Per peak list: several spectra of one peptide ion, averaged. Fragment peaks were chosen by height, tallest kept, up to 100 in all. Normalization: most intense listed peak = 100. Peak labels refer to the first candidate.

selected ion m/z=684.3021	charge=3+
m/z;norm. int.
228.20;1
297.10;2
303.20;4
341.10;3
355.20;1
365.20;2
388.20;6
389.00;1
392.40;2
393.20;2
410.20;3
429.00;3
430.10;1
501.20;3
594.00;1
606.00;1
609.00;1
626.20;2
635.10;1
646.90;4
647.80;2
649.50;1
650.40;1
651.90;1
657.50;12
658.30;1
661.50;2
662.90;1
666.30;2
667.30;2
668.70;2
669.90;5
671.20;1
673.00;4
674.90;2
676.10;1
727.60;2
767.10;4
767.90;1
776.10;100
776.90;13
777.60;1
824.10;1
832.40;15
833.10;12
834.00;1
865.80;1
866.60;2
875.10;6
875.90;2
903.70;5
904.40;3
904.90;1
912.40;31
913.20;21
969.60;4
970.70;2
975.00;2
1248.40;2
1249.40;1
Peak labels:
303.20,y2
388.20,b3
501.20,b4
646.90,y16^3
669.90,y11^2
776.10,y13^2
832.40,y14^2
875.10,b15^2
904.40,y7-H2O
912.40,y15^2
969.60,y16^2
Interpretation: INC(+57.02)IPDQSSNKDTC(+57.02)DQR (near certain)
Modified residues: carbamidomethylation on C3 and carbamidomethylation on C14
Molecular formula: C79H131N27O33S2
Monoisotopic mass: 2049.8844 Da
Backbone bonds with an ion: 6 of 16
Stretches of unproven order: P5-D6, Q7-D15, Q16-R17

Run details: The sample analysed here came from Rattus norvegicus. These are CID spectra. Expect fragment mass errors of up to 0.5 m/z.